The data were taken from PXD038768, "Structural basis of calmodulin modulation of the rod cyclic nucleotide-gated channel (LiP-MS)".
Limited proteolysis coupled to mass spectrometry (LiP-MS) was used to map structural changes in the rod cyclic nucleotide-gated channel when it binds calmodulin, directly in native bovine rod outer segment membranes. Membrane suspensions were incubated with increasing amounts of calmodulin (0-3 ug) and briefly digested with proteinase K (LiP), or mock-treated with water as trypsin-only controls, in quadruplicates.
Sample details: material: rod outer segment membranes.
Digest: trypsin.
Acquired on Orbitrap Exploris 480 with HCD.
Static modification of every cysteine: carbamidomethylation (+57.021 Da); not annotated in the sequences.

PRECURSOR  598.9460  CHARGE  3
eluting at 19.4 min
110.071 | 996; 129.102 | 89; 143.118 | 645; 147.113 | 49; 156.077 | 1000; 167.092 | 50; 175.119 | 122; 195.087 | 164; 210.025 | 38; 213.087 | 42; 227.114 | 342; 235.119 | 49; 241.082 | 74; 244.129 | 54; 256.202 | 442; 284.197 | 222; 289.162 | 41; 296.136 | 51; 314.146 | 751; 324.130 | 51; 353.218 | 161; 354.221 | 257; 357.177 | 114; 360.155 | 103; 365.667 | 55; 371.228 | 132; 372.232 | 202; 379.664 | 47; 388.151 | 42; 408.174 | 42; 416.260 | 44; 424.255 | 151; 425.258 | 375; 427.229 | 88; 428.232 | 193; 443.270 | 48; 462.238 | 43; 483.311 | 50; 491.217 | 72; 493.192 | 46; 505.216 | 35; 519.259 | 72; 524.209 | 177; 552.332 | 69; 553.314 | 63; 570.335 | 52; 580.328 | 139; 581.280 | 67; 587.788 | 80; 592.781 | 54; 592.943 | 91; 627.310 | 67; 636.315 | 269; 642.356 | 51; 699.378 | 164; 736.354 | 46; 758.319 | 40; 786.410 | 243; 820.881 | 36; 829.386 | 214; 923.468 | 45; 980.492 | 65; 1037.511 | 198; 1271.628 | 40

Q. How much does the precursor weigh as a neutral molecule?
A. 1793.816 Da = 3 × (m/z − 1.00728).

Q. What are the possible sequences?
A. HGEAEPHGGHSGPELQR, 0.99

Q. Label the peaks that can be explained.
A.
175.119 y1
416.260 y3
642.356 y5
699.378 y6
786.410 y7
923.468 y8
462.238 y8²⁺
980.492 y9
1037.511 y10
519.259 y10²⁺
587.788 y11²⁺
1271.628 y12
636.315 y12²⁺
736.354 y14²⁺
829.386 y16²⁺
195.087 b2
324.130 b3
524.209 b5
758.319 b7
379.664 b7²⁺
408.174 b8²⁺
505.216 b10²⁺
627.310 y12-H2O²⁺
820.881 y16-NH3²⁺
167.092 a2
296.136 a3
592.943 parent-H2O³⁺
110.071 immonium H